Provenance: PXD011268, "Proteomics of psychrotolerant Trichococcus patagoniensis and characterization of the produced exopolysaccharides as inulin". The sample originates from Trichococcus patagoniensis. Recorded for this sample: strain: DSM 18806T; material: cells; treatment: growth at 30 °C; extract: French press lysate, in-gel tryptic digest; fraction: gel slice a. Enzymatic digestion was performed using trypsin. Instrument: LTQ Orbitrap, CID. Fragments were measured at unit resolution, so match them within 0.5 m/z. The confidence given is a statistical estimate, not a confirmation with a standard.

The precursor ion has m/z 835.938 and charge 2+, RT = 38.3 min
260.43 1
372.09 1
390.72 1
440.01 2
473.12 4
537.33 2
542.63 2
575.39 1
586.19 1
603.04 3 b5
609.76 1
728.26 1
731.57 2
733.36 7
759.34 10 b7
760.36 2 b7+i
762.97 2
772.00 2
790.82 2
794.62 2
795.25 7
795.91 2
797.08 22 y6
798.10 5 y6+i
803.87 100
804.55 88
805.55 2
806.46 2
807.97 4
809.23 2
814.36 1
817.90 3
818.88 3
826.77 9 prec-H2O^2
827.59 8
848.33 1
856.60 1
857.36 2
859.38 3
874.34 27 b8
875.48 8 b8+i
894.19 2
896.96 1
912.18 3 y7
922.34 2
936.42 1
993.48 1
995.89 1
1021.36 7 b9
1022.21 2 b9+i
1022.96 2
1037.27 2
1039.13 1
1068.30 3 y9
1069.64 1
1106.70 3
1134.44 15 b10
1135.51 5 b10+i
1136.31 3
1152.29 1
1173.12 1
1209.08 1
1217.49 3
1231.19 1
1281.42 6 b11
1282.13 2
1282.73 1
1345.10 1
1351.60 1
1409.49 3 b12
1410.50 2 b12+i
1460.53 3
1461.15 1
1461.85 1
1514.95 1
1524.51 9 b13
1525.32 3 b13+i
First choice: RVALYGVDFLM(ox)QDK
Posterior probability: 99%
Next best: none found
Mods: oxidation on M11 | Share of listed intensity explained: 32% | Bonds covered: 8 of 13 | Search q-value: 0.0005 | Protein match: Formate acetyltransferase (C8U37_10827, A0A2T5IKY9) | Species: Trichococcus patagoniensis